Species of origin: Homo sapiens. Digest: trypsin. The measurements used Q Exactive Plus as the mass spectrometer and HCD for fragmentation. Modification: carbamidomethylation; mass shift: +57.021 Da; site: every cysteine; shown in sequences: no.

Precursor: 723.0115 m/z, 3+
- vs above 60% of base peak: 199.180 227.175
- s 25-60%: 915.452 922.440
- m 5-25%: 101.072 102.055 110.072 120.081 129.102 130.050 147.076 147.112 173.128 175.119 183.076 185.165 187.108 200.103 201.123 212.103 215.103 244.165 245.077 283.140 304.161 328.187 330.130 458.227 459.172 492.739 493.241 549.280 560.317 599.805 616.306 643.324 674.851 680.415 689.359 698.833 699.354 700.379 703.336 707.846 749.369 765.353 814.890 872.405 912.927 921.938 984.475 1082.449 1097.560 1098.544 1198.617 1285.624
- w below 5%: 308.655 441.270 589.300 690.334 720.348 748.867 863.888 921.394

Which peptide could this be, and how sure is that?
1. LLVDVDESTLS(+79.97)PEEQKER, 0.99

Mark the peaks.
199.180 [a2]; 227.175 [b2]; 922.440 [y16-H3PO4²⁺ M+1]; 915.452 [y7]; 765.353 [y13-H3PO4²⁺]; 921.938 [y16-H3PO4²⁺]; 872.405 [y15-H3PO4²⁺]; 215.103 [internal VD]; 175.119 [y1]; 187.108 [internal VD-CO]; 102.055 [Imm-E]; 814.890 [y14-H3PO4²⁺]; 984.475 [y8-H3PO4]; 1097.560 [y9-H3PO4]; 245.077 [internal DE]; 643.324 [y11-H3PO4²⁺]; 707.846 [y12-H3PO4²⁺]; 1198.617 [y10-H3PO4]; 689.359 [y5]; 330.130 [internal DVD]; 549.280 [y9-H3PO4²⁺]; 560.317 [y4]; 1285.624 [y11-H3PO4]; 599.805 [y10-H3PO4²⁺]; 328.187 [internal LVD]; 459.172 [internal DVDE]; 458.227 [y7²⁺]; 493.241 [y8-H3PO4²⁺ M+1]; 101.072 [Imm-Q]; 492.739 [y8-H3PO4²⁺]; 1082.449 [y8]; 304.161 [y2]; 921.394 [y15²⁺]; 441.270 [b4]; 863.888 [y14²⁺]

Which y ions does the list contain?
y1, y2, y4, y5, y7, y8, y14 and y15.

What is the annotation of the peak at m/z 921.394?
At m/z 921.394 the ion is y15²⁺, which denotes the last 15 residues (DVDESTLSPEEQKER), charge 2+.

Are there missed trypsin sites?
1 (after K16).

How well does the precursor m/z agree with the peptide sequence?
theoretical_mz=723.0104; error=+1.5 ppm.